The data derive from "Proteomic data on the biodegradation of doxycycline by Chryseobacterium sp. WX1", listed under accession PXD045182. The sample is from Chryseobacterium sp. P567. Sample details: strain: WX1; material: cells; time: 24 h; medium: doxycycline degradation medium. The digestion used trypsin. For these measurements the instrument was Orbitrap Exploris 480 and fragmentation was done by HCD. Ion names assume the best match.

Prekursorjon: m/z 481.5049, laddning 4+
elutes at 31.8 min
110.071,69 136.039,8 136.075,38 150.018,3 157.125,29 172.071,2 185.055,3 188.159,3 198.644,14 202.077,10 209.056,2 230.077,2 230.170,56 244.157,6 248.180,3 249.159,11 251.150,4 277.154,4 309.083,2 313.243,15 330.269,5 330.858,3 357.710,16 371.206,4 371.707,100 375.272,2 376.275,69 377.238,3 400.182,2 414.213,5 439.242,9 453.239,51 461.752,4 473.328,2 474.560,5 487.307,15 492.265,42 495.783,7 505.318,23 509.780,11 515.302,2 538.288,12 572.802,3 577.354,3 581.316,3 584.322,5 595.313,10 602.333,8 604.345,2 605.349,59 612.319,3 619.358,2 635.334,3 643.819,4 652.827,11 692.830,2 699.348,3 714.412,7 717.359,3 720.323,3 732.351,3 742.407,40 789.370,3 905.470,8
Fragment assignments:
immonium H 110.071
immonium Y 136.075
internal GN 172.071
internal ND 230.077
whole tag 230.170
y2-H2O++ 244.157
internal YI-CO 249.159
internal LH 251.150
internal YI 277.154
b4++ 371.707
y1 376.275
b1 377.238
internal IGND 400.182
internal LHY 414.213
b5++ 453.239
y2-H2O 487.307
b2 492.265
y2 505.318
b6++ 509.780
b7++ 538.288
a3 577.354
b8++ 595.313
y3-NH3 602.333
b3 605.349
y3 619.358
b9-H2O++ 643.819
b9++ 652.827
a4 714.412
y4-NH3 717.359
b4 742.407
b5 905.470
Putative peptide: (+229.16)-FDLHYIGNDNEK(+229.16)
Confidence in the match: confident
Alternatives: n/a
Formula: C81[13C]8H133N19[15N]2O26; Precursor mass error: -1.8 ppm; Bond coverage: 11 of 11; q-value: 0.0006; Neutral mass: 1921.990 Da; Order taken from the database: none